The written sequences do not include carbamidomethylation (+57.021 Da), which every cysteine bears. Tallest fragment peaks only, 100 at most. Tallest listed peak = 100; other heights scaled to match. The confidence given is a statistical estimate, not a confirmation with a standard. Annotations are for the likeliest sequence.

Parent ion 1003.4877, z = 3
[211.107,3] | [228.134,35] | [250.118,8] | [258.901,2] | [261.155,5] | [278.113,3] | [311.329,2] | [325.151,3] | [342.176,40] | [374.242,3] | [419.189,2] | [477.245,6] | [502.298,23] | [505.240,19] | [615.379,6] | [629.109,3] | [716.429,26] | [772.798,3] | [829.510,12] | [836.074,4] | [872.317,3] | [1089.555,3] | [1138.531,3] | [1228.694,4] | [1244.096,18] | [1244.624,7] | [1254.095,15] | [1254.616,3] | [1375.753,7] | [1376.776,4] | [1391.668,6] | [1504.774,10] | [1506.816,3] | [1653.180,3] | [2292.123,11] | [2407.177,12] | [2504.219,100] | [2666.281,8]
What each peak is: b2-NH3 211.11; b2 228.13; int NY-CO 250.12; y2 261.16; int NY 278.11; b3-NH3 325.15; b3 342.18; y3 374.24; a4 477.25; y5 502.30; b4 505.24; y6 615.38; y7 716.43; y8 829.51; y20++ 1089.56; y21-NH3++ 1138.53; y12 1228.69; y23-NH3++ 1244.10; b22++ 1254.10; y13 1375.75; y14 1504.77; y22 2407.18; y23 2504.22
Assignment: NINYPNDSEDN[Deamidated]VKEFADNVITIGAINK
Est. probability: 75%
Competing matches: NINYPN[Deamidated]DSEDNVKEFADNVITIGAINK (15%)
Protein: Subtilase family protein (SAMN05444388_101751, A0A1M5H8U8)
Protein positions: 393-419
Taxon: Flavobacterium johnsoniae

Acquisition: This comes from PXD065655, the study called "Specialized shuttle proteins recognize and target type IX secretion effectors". The sample derives from Flavobacterium johnsoniae. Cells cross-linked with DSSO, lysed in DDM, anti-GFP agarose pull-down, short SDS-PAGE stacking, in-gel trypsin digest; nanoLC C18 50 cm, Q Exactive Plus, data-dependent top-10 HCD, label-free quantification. Conditions of this sample: strain: CJ1827 (streptomycin-resistant derivative of ATCC 17061); material: cell lysate; medium: Casitone Yeast Extract (CYE); extract: anti-GFP co-immunoprecipitation after DSSO cross-linking. The proteins had been digested by trypsin. Instrument used: Q Exactive Plus. Multiply charged fragments may be listed at their singly charged m/z, since the data were charge-deconvoluted.